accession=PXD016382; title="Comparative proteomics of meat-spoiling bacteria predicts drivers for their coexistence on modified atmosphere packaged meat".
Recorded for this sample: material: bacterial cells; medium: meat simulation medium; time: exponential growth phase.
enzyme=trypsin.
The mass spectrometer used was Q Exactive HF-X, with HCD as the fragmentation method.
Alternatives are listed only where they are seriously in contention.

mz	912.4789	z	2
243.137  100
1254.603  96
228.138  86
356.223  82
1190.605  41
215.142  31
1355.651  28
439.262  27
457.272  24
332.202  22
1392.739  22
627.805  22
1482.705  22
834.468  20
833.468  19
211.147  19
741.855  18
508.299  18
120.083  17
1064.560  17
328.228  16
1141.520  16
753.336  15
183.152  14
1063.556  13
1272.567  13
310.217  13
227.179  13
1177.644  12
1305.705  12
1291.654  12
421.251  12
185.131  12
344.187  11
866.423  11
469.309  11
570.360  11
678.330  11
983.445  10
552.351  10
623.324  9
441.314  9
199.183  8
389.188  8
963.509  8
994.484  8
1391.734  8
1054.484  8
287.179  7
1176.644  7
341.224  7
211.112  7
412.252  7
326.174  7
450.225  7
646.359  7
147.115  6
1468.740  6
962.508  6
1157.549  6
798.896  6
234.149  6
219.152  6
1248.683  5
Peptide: IELLTPYQINMDM(+15.99)VK, weak; IELLTPYQINM(+15.99)DMVK, weak
Too few site-determining ions to place the modification firmly.
From protein: Ornithine carbamoyltransferase (argF, A0AAW8R9Z6)
Taxon: Carnobacterium divergens
Ion assignments, assuming the first:
243.137  100 (b2)
1254.603  96 (y10)
228.138  86 (?)
356.223  82 (b3)
1190.605  41 (y10-CH4SO)
215.142  31 (a2)
1355.651  28 (y11)
439.262  27 (?)
457.272  24 (int(ELLT))
332.202  22 (?)
1392.739  22 (?)
627.805  22 (y10(2+))
1482.705  22 (?)
834.468  20 (?)
833.468  19 (?)
211.147  19 (?)
741.855  18 (?)
508.299  18 (?)
120.083  17 (?)
1064.560  17 (?)
328.228  16 (a3)
1141.520  16 (?)
753.336  15 (y6)
183.152  14 (?)
1063.556  13 (?)
1272.567  13 (?)
310.217  13 (?)
227.179  13 (int(LL))
1177.644  12 (?)
1305.705  12 (?)
1291.654  12 (y11-CH4SO)
421.251  12 (?)
185.131  12 (?)
344.187  11 (?)
866.423  11 (y7)
469.309  11 (b4)
570.360  11 (b5)
678.330  11 (y11(2+))
983.445  10 (?)
552.351  10 (b5-H2O)
623.324  9 (?)
441.314  9 (a4)
199.183  8 (int(LL-CO))
389.188  8 (int(PYQ))
963.509  8 (?)
994.484  8 (y8)
1391.734  8 (?)
1054.484  8 (?)
287.179  7 (?)
1176.644  7 (?)
341.224  7 (?)
211.112  7 (?)
412.252  7 (?)
326.174  7 (?)
450.225  7 (?)
646.359  7 (?)
147.115  6 (y1)
1468.740  6 (y12)
962.508  6 (?)
1157.549  6 (y9)
798.896  6 (?)
234.149  6 (?)
219.152  6 (?)
1248.683  5 (?)
Further peaks fit a co-eluting peptide: LNIPLMSASMDTVTDSK (2+, m/z 911.97): b2 228.14, y2 234.15, b3 341.22, y4 450.23, y9 983.45, y10 1054.48, y11 1141.52, y12 1272.57, y14 1482.71